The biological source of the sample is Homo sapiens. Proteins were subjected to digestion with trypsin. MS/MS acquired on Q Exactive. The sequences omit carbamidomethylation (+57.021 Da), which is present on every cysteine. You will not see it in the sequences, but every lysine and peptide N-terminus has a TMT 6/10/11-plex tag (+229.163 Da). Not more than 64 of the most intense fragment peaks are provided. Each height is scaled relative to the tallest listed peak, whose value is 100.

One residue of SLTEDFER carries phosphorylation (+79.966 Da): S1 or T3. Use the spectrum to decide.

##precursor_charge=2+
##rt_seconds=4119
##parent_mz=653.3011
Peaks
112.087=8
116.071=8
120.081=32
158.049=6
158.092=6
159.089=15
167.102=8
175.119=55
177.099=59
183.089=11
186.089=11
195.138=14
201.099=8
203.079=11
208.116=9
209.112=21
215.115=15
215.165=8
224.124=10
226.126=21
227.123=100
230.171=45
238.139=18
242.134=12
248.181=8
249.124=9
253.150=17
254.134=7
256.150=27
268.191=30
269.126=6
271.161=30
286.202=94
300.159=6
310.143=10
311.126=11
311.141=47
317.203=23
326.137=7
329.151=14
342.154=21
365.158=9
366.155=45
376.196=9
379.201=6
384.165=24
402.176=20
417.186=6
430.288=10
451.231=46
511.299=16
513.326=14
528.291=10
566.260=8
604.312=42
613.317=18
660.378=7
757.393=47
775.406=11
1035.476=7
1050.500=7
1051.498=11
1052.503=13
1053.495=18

site: T3 | peptide: SLT(ph)EDFER. For b1 at 317.203 and b2 at 430.288, T3 gives a match and placement on S1 gives none.

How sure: confident
Labelled peaks:
y1 +R: 175.119
y3 +FE: 451.231
y4 +D: 566.260
b1 +S: 317.203
b2 +L: 430.288
y1-NH3: 158.092
b3-H3PO4: 513.326
b5-H3PO4: 757.393
precursor-H3PO4^2: 604.312
imm. R-NH3: 112.087
imm. F: 120.081
whole tag: 230.171